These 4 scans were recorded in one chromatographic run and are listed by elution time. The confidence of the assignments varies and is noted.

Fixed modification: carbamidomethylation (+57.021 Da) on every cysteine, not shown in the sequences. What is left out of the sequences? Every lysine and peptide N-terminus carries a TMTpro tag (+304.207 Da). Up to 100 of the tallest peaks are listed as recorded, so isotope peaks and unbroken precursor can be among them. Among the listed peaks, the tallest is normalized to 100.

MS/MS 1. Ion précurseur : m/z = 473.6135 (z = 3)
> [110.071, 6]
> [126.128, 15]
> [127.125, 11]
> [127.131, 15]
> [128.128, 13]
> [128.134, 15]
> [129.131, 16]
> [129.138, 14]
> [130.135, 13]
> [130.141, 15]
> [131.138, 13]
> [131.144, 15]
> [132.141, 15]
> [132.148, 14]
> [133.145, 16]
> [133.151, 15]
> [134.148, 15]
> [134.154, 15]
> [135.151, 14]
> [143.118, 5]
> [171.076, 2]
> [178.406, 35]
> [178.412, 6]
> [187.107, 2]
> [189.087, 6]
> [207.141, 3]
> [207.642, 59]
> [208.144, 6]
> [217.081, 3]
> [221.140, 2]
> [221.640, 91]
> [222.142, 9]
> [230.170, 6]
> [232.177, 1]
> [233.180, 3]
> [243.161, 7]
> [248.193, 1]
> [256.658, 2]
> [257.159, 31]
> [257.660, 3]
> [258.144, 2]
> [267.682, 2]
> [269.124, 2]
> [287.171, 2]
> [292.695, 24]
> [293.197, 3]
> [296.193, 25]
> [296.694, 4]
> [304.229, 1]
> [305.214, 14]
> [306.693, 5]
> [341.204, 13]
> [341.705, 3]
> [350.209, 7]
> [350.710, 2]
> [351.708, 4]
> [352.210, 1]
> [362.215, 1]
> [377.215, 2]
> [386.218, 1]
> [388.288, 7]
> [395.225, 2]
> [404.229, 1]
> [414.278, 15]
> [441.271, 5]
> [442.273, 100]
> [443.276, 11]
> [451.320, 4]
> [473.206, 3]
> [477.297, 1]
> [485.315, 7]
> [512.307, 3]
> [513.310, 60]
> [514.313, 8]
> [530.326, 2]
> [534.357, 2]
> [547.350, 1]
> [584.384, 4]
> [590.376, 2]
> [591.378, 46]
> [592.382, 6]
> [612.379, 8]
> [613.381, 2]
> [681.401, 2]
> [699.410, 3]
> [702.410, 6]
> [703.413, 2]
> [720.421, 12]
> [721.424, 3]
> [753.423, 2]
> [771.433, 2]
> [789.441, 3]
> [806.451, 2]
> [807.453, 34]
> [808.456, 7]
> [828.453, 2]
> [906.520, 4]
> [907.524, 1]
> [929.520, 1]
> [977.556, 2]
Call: HAVSEGT[Dehydrated]K (90%)
Peak annotations: 110.071 (immonium H) | 126.128 (reporter ion) | 127.125 (reporter ion) | 127.131 (reporter ion) | 128.128 (reporter ion) | 128.134 (reporter ion) | 129.131 (reporter ion) | 129.138 (reporter ion) | 130.135 (reporter ion) | 130.141 (reporter ion) | 131.138 (reporter ion) | 131.144 (reporter ion) | 132.141 (reporter ion) | 132.148 (reporter ion) | 133.145 (reporter ion) | 133.151 (reporter ion) | 134.148 (reporter ion) | 134.154 (reporter ion) | 135.151 (reporter ion) | 187.107 (VS internal) | 189.087 (SE-CO internal) | 217.081 (SE internal) | 221.640 (b1++) | 222.142 (b1++ 13C) | 257.159 (b2++) | 257.660 (b2++ 13C) | 258.144 (AVS internal) | 267.682 (y2++) | 296.193 (y3++) | 296.694 (y3++ 13C) | 305.214 (whole tag) | 306.693 (b3++) | 341.204 (b4-H2O++) | 341.705 (b4-H2O++ 13C) | 350.209 (b4++) | 350.710 (b4++ 13C) | 351.708 (y4-H2O++) | 352.210 (y4-H2O++ 13C) | 395.225 (y5-H2O++) | 404.229 (y5++) | 414.278 (a1) | 442.273 (b1) | 443.276 (b1 13C) | 451.320 (y1) | 485.315 (a2) | 513.310 (b2) | 514.313 (b2 13C) | 534.357 (y2) | 584.384 (a3) | 591.378 (y3) | 592.382 (y3 13C) | 612.379 (b3) | 613.381 (b3 13C) | 681.401 (b4-H2O) | 699.410 (b4) | 702.410 (y4-H2O) | 703.413 (y4-H2O 13C) | 720.421 (y4) | 721.424 (y4 13C) | 789.441 (y5-H2O) | 807.453 (y5) | 808.456 (y5 13C) | 828.453 (b5) | 906.520 (y6) | 907.524 (y6 13C) | 977.556 (y7)

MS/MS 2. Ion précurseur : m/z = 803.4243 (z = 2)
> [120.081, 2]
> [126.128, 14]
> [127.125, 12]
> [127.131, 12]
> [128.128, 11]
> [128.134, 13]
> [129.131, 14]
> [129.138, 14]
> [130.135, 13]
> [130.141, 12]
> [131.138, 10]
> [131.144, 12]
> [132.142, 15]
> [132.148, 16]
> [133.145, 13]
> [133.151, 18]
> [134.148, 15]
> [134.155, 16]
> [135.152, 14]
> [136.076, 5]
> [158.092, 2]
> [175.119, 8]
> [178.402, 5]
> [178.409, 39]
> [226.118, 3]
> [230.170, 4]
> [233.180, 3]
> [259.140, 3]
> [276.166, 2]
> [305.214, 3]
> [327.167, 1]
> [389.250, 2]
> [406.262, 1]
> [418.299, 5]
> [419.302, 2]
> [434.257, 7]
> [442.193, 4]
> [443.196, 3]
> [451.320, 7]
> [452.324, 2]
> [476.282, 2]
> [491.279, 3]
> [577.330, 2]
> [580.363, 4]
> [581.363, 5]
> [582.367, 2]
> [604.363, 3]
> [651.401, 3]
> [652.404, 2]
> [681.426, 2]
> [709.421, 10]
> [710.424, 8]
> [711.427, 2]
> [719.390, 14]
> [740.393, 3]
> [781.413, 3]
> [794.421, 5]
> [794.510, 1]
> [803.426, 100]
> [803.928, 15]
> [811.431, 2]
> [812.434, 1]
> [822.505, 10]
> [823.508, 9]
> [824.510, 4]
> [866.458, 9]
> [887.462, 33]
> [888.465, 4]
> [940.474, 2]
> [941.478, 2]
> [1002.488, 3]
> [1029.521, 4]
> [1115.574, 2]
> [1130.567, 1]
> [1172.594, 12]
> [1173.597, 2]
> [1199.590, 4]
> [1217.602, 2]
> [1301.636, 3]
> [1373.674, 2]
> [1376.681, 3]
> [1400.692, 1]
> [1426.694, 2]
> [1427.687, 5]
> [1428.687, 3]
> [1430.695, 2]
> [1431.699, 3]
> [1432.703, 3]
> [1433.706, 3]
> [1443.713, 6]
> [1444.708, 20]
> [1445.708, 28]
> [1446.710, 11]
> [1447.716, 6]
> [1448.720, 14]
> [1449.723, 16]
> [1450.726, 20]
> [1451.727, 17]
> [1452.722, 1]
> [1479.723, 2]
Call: EGIDFYTSITR (99%)
Peak annotations: 120.081 (immonium F) | 126.128 (reporter ion) | 127.125 (reporter ion) | 127.131 (reporter ion) | 128.128 (reporter ion) | 128.134 (reporter ion) | 129.131 (reporter ion) | 129.138 (reporter ion) | 130.135 (reporter ion) | 130.141 (reporter ion) | 131.138 (reporter ion) | 131.144 (reporter ion) | 132.142 (reporter ion) | 132.148 (reporter ion) | 133.145 (reporter ion) | 133.151 (reporter ion) | 134.148 (reporter ion) | 134.155 (reporter ion) | 135.152 (reporter ion) | 136.076 (immonium Y) | 158.092 (y1-NH3) | 175.119 (y1) | 259.140 (y2-NH3) | 276.166 (y2) | 305.214 (whole tag) | 389.250 (y3) | 406.262 (a1) | 434.257 (b1) | 476.282 (y4) | 491.279 (b2) | 577.330 (y5) | 604.363 (b3) | 719.390 (b4) | 740.393 (y6) | 794.421 (prec-H2O++) | 803.426 (prec++) | 803.928 (prec++ 13C) | 866.458 (b5) | 887.462 (y7) | 888.465 (y7 13C) | 1002.488 (y8) | 1029.521 (b6) | 1115.574 (y9) | 1130.567 (b7) | 1172.594 (y10) | 1173.597 (y10 13C) | 1199.590 (b8-H2O) | 1217.602 (b8)

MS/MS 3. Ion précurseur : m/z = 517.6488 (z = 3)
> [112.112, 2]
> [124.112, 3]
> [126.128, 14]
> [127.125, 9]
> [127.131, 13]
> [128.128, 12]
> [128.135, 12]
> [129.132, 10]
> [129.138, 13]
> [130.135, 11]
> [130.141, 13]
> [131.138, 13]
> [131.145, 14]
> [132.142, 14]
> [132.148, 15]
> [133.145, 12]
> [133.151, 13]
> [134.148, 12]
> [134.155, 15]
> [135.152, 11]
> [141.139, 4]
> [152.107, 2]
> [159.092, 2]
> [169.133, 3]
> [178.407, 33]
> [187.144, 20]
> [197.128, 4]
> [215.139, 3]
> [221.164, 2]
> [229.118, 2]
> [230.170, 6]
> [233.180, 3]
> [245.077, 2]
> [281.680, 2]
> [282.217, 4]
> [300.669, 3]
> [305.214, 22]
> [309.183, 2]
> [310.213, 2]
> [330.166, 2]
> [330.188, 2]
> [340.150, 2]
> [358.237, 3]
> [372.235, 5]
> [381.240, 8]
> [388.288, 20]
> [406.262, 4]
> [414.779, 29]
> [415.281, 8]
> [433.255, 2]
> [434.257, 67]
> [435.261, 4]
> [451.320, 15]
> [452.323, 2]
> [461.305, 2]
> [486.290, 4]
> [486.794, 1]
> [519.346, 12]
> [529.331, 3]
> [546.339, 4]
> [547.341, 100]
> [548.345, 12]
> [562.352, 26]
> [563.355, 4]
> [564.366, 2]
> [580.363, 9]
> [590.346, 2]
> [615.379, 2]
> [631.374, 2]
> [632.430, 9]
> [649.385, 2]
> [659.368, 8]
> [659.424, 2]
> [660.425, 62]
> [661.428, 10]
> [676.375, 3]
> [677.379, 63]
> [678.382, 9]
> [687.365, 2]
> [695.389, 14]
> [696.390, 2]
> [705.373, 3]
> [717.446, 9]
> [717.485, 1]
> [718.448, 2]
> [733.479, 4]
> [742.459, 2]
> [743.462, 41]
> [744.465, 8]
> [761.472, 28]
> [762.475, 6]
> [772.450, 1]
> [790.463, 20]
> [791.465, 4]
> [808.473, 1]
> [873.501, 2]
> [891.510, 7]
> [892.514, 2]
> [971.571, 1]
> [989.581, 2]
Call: ELLTLD[Dehydrated]EK (75%); or ELLTLDE[Dehydrated]K (10%)
Peak annotations (top candidate): 126.128 (reporter ion) | 127.125 (reporter ion) | 127.131 (reporter ion) | 128.128 (reporter ion) | 128.135 (reporter ion) | 129.132 (reporter ion) | 129.138 (reporter ion) | 130.135 (reporter ion) | 130.141 (reporter ion) | 131.138 (reporter ion) | 131.145 (reporter ion) | 132.142 (reporter ion) | 132.148 (reporter ion) | 133.145 (reporter ion) | 133.151 (reporter ion) | 134.148 (reporter ion) | 134.155 (reporter ion) | 135.152 (reporter ion) | 187.144 (LT-CO internal) | 197.128 (LT-H2O internal) | 215.139 (LT internal) | 281.680 (y2-H2O++) | 305.214 (whole tag) | 330.188 (y3-H2O++) | 340.150 (LD[Dehydrated]E internal) | 406.262 (a1) | 434.257 (b1) | 435.261 (b1 13C) | 451.320 (y1) | 452.323 (y1 13C) | 519.346 (a2) | 529.331 (b2-H2O) | 547.341 (b2) | 548.345 (b2 13C) | 562.352 (y2-H2O) | 563.355 (y2-H2O 13C) | 580.363 (y2) | 632.430 (a3) | 659.368 (y3-H2O) | 660.425 (b3) | 661.428 (b3 13C) | 677.379 (y3) | 678.382 (y3 13C) | 733.479 (a4) | 743.462 (b4-H2O) | 744.465 (b4-H2O 13C) | 761.472 (b4) | 762.475 (b4 13C) | 772.450 (y4-H2O) | 790.463 (y4) | 791.465 (y4 13C) | 873.501 (y5-H2O) | 891.510 (y5) | 892.514 (y5 13C) | 971.571 (b6)

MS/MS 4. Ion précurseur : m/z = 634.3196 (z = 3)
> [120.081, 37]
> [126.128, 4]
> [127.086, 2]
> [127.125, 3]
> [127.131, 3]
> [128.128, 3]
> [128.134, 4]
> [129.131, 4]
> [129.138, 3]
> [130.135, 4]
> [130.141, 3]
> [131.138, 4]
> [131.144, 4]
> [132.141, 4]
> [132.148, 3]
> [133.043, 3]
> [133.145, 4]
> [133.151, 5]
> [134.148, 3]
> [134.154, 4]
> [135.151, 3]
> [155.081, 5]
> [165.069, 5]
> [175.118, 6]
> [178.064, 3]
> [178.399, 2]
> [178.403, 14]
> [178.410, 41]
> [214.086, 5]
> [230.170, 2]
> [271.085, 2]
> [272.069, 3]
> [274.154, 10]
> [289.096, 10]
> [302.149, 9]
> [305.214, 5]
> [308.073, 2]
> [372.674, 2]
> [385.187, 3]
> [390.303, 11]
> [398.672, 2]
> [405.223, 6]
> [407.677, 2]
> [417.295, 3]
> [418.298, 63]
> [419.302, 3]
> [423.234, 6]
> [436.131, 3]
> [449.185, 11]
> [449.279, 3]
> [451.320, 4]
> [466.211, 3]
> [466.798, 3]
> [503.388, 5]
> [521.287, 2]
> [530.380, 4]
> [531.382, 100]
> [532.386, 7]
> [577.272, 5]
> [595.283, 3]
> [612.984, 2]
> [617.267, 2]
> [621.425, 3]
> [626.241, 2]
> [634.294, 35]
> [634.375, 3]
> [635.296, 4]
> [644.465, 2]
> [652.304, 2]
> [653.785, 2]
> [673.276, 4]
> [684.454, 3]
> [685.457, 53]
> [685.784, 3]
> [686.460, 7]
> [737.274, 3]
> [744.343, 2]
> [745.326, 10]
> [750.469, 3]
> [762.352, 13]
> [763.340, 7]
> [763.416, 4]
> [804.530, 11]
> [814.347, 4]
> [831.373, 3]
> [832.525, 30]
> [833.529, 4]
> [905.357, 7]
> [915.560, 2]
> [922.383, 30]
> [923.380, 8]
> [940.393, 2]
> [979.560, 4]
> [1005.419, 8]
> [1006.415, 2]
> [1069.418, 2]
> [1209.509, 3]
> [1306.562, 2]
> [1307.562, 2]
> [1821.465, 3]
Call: none found

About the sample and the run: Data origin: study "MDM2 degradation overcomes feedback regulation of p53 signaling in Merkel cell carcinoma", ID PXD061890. The sample originates from Homo sapiens. The sample was digested using trypsin. Fragmentation was carried out by HCD, with Orbitrap Fusion Lumos as the instrument.